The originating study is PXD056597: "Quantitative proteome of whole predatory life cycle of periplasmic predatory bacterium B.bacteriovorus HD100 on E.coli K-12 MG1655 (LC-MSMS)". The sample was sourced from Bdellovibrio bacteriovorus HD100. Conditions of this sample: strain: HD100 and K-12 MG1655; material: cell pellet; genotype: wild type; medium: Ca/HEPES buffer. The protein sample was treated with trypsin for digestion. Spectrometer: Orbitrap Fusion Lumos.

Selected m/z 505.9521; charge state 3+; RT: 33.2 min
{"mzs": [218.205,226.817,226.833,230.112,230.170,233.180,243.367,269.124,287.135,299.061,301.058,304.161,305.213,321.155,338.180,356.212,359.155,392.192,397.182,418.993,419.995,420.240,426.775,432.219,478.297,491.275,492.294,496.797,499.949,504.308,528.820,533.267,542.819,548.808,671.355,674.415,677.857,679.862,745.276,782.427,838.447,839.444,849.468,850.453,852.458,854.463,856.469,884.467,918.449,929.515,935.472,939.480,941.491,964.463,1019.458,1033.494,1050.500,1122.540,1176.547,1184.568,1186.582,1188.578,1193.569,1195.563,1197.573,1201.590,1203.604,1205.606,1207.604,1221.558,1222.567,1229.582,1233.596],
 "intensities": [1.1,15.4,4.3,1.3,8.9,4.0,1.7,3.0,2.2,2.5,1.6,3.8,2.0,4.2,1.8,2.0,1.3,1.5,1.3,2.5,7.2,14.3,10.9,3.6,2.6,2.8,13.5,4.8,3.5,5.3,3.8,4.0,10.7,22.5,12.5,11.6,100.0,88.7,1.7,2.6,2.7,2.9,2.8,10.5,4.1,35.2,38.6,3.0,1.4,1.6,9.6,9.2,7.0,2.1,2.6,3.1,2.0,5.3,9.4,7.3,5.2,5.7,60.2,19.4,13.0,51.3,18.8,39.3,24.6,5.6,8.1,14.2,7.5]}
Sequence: [TMTpro]-DK[TMTpro]MTQER, 0.90
Modified residues: a TMTpro tag on the N-terminus and a TMTpro tag on K2; Backbone bonds with an ion: 5 of 6; Organism: Bdellovibrio bacteriovorus; Measured neutral mass: 1514.834 Da
Matched peaks: 287.135 = y2-17, 304.161 = y2, 305.213 = whole tag, 420.240 = b1, 426.775 = b2^2, 432.219 = y3, 492.294 = b3^2, 499.949 = precursor-18^3, 533.267 = y4, 542.819 = b4^2, 548.808 = y6^2